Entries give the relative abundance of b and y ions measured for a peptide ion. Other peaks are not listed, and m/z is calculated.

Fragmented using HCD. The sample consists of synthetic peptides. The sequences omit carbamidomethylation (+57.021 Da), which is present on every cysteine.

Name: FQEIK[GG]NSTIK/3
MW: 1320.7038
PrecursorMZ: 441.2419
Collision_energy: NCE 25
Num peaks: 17
147.11 39 y1
260.20 14 y2
276.13 73 b2
361.24 18 y3
380.70 6 b5 2+
402.73 39 y6 2+
405.18 52 b3
437.72 3 b6 2+
448.28 43 y4
459.27 26 y7 2+
518.26 32 b4
523.80 12 y8 2+
562.32 100 y5
587.82 7 y9 2+
760.40 5 b5
804.46 16 y6
917.54 3 y7

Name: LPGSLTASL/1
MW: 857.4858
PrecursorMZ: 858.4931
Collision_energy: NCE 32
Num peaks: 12
211.14 15 b2
219.13 9 y2
268.17 21 b3
290.17 3 y3
355.20 100 b4
391.22 3 y4
468.28 32 b5
504.30 3 y5
569.33 19 b6
640.37 31 b7
727.40 30 b8
745.41 66 y8

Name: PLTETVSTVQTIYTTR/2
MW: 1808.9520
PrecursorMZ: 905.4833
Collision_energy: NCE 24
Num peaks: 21
211.14 16 b2
312.19 16 b3
377.21 16 y3
441.23 26 b4
540.28 37 y4
542.28 26 b5
641.35 32 b6
653.36 11 y5
728.38 11 b7
754.41 21 y6
800.41 5 y14 2+
882.47 53 y7
928.50 5 b9
981.54 32 y8
1056.56 5 b10
1082.58 26 y9
1169.62 100 y10
1268.68 26 y11
1369.73 16 y12
1498.77 11 y13
1599.82 11 y14

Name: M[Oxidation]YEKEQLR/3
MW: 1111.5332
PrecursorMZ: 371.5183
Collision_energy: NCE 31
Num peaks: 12
144.61 1 y2 2+
175.12 91 y1
288.20 81 y2
311.11 1 b2
337.20 21 y5 2+
401.72 8 y6 2+
413.18 4 b6 2+
416.26 79 y3
483.26 12 y7 2+
545.30 100 y4
673.40 30 y5
802.44 11 y6

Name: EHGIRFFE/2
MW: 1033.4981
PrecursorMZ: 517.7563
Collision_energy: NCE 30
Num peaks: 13
148.06 10 y1
267.11 37 b2
295.13 7 y2
324.13 5 b3
370.70 3 b6 2+
444.23 9 b7 2+
453.24 54 y7 2+
598.30 14 y4
711.38 10 y5
740.38 1 b6
768.40 100 y6
887.45 2 b7
905.46 2 y7

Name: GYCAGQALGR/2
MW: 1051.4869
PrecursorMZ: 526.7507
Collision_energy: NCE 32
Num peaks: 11
175.12 8 y1
221.09 14 b2
232.14 19 y2
345.22 13 y3
381.12 19 b3
416.26 27 y4
416.71 16 y8 2+
544.32 11 y5
601.34 100 y6
672.38 97 y7
832.41 67 y8

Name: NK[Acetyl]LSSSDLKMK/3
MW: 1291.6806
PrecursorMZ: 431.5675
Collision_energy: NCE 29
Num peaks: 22
143.08 1 b2 2+
147.11 35 y1
260.17 33 y4 2+
278.15 26 y2
285.16 100 b2
317.68 4 y5 2+
361.20 13 y6 2+
398.24 22 b3
404.72 18 y7 2+
406.25 28 y3
448.23 43 y8 2+
485.27 3 b4
504.77 19 y9 2+
508.27 3 b9 2+
519.33 27 y4
572.30 2 b5
589.83 4 y10 2+
634.36 19 y5
721.39 31 y6
808.42 40 y7
895.46 46 y8
1008.54 3 y9

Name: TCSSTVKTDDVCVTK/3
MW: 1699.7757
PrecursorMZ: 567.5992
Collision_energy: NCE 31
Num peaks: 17
147.11 18 y1
248.16 16 y2
262.09 30 b2
347.23 6 y3
349.12 3 b3
507.26 11 y4
533.27 10 y9 2+
582.80 5 y10 2+
606.33 11 y5
633.32 8 y11 2+
676.84 21 y12 2+
720.36 100 y13 2+
721.35 23 y6
800.37 31 y14 2+
836.38 11 y7
937.43 34 y8
1065.52 15 y9

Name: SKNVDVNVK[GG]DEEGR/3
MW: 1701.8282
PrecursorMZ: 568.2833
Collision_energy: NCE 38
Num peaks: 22
175.12 6 y1
181.10 2 y3 2+
216.13 18 b2
232.14 25 y2
272.64 2 b5 2+
330.18 10 b3
361.18 17 y3
424.20 6 y6 2+
429.25 8 b4
473.73 7 y7 2+
490.23 42 y4
544.27 17 b5
605.25 100 y5
643.34 11 b6
687.34 4 y11 2+
757.38 11 b7
847.39 57 y6
856.45 5 b8
946.46 19 y7
1060.50 13 y8
1159.57 6 y9
1274.60 10 y10

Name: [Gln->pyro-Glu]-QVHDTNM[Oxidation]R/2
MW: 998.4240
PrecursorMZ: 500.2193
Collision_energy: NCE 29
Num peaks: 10
175.12 8 y1
348.17 98 b3
395.17 82 y6 2+
436.20 11 y3
463.19 37 b4
537.24 42 y4
564.24 11 b5
652.27 100 y5
678.28 5 b6
825.32 5 b7

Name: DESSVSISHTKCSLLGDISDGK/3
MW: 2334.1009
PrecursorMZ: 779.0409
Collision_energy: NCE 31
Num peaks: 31
147.11 19 y1
204.13 47 y2
245.08 98 b2
319.16 9 y3
332.11 23 b3
406.19 26 y4
419.14 11 b4
518.21 4 b5
519.28 30 y5
586.28 2 b11 2+
634.30 9 y6
646.83 4 y12 2+
691.33 53 y7
697.35 9 y13 2+
765.88 21 y14 2+
804.41 36 y8
809.40 43 y15 2+
865.94 17 y16 2+
909.46 100 y17 2+
917.49 13 y9
958.99 36 y18 2+
1002.51 32 y19 2+
1004.53 13 y10
1043.46 4 b10
1046.02 55 y20 2+
1066.49 6 b20 2+
1110.54 4 y21 2+
1164.56 15 y11
1292.65 6 y12
1393.70 4 y13
1617.79 4 y15

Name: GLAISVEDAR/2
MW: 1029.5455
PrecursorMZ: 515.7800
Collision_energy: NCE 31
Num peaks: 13
171.11 28 b2
175.12 8 y1
242.15 51 b3
246.16 22 y2
355.23 4 b4
361.18 4 y3
395.21 3 y7 2+
442.27 2 b5
490.23 13 y4
589.29 19 y5
676.33 100 y6
789.41 25 y7
860.45 24 y8

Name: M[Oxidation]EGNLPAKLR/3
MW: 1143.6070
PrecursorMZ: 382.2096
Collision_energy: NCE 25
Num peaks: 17
175.12 10 y1
208.65 6 y3 2+
244.17 11 y4 2+
277.09 6 b2
288.20 23 y2
292.70 87 y5 2+
349.24 18 y6 2+
406.26 6 y7 2+
416.30 27 y3
434.77 76 y8 2+
448.15 11 b4
487.34 44 y4
499.29 32 y9 2+
561.23 9 b5
584.39 100 y5
697.47 4 y6
811.51 1 y7

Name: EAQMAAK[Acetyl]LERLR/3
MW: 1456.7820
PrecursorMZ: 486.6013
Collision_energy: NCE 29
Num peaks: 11
175.12 3 y1
201.09 2 b2
329.15 2 b3
343.72 3 y5 2+
428.77 10 y6 2+
444.30 2 y3
464.29 51 y7 2+
499.81 100 y8 2+
565.33 93 y9 2+
629.36 38 y10 2+
664.88 8 y11 2+